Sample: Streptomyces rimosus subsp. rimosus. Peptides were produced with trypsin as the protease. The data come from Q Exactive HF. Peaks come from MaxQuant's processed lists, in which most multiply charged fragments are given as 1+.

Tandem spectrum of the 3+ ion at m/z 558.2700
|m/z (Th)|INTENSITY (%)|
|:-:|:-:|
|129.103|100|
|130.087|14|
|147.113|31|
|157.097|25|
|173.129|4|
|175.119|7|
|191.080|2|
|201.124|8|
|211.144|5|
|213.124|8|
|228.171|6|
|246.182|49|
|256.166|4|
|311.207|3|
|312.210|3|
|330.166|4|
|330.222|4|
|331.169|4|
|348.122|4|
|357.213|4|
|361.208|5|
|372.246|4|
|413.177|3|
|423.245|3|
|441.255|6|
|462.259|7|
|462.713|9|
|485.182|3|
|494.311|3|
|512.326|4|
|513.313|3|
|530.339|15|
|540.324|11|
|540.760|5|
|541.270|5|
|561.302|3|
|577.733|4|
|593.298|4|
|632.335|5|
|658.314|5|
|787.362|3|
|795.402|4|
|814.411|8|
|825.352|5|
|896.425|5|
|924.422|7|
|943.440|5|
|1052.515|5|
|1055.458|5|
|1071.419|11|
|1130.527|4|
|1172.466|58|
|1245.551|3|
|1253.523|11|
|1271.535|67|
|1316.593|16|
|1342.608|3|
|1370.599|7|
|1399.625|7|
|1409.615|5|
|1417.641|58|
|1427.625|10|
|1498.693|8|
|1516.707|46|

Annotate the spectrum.
147.113,y1
246.182,y2
361.208,y3
462.259,y4
593.298,y5
1130.527,y9
1245.551,y10
1316.593,y11
1417.641,y12
1516.707,y13
157.097,b2
256.166,b3
357.213,b4
814.411,b8
540.760,b10(2+)
1427.625,b13
130.087,y1-NH3
1399.625,y12-H2O
1498.693,y13-H2O
1409.615,b13-H2O
129.103,a2
228.171,a3
173.129,int. VT-CO
201.124,int. VT
348.122,int. MTD
485.182,int. HMTD

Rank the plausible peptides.
GVVTADRDEHMTDVK, 99%

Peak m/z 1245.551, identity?
The peak at m/z 1245.551 is y10: the last 10 residues (DRDEHMTDVK), charge 1+.

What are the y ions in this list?
y1, y2, y3, y4, y5, y9, y10, y11, y12 and y13.